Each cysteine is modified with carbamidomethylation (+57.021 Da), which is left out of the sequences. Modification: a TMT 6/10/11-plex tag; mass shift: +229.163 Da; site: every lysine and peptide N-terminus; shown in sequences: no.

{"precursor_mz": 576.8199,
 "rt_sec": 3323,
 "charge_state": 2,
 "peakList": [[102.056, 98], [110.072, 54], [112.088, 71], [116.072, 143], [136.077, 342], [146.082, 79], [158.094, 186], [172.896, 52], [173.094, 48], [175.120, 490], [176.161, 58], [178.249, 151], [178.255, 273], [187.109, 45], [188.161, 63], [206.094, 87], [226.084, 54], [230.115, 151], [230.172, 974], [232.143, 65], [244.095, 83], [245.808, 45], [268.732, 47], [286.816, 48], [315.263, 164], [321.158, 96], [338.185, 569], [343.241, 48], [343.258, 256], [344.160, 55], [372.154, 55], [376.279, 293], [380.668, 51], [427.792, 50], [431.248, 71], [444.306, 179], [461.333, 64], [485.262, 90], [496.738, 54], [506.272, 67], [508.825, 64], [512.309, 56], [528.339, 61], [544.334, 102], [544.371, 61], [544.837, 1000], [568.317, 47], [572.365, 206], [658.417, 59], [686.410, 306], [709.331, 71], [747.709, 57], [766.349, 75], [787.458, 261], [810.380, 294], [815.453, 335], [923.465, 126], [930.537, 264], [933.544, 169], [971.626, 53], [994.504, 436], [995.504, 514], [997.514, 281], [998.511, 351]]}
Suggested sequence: ITQNEYR (prob. 95%)
Calculated mass: 1151.6138 Da
Mass error: +9.9 ppm
Explained intensity: 46%
Bond coverage: 6 of 6
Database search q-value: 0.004
Taxon: Desulfitobacterium hafniense
Order taken from the database: none
Explained peaks: {"y1+": 175.120, "y2+": 338.185, "y5+": 709.331, "y6+": 810.380, "b1+": 343.258, "b2+": 444.306, "b3+": 572.365, "b4+": 686.410, "b5+": 815.453, "y1-NH3+": 158.094, "y2-NH3+": 321.158, "a1+": 315.263, "a3+": 544.371, "a4+": 658.417, "a5+": 787.458, "TQN internal": 344.160, "QNE internal": 372.154, "imm(E)": 102.056, "imm(R-NH3)": 112.088, "imm(Y)": 136.077, "whole tag": 230.172}

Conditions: Derived from Desulfitobacterium hafniense DCB-2. Recorded for this sample: strain: DCB-2; material: cells; extract: OFF-Gel peptide fraction; fraction: 06. Protein digestion was performed with trypsin. Setup: Orbitrap Fusion Lumos, HCD.